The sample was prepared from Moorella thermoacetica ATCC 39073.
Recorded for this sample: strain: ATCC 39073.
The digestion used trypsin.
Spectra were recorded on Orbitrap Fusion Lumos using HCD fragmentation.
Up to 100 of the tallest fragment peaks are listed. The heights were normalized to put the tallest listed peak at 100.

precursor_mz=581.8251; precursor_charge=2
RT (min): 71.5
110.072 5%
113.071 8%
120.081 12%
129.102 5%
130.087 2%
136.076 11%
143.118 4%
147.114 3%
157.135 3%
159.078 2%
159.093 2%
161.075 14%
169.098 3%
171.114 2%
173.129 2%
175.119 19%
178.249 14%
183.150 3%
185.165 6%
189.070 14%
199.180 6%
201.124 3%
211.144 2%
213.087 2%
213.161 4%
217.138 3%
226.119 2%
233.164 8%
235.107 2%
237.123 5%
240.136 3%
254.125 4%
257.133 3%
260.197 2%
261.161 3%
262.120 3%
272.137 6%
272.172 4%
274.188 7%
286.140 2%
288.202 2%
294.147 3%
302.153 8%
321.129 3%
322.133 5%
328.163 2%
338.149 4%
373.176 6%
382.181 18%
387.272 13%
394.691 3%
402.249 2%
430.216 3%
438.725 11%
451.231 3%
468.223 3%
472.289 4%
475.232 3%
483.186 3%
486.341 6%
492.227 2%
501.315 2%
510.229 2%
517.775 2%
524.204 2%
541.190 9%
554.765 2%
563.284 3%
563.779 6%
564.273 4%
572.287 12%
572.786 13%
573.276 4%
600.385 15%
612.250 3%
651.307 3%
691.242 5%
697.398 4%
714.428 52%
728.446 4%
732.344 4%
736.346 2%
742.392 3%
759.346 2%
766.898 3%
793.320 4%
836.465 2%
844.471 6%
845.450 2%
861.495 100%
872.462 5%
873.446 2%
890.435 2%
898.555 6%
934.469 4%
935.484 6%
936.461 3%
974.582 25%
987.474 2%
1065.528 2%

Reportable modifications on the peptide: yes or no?
No reportable modification.

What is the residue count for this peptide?
Residue count: 10.

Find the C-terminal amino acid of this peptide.
Arginine [R].

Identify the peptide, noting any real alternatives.
1. GMIFNNVIVR, secure

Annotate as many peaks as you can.
y7: 861.50
y6: 714.43
y8: 974.58
y1: 175.12
y5: 600.39
a2: 161.08
b2: 189.07
y3: 387.27
imm. F: 120.08
int IF-28: 233.16
b3: 302.15
y2: 274.19
y4: 486.34
y7-17: 844.47
int VI-28: 185.17
y6-17: 697.40
int VI: 213.16
int IF: 261.16
int FN: 262.12
int FNNV: 475.23
int NNV: 328.16
b7-17: 759.35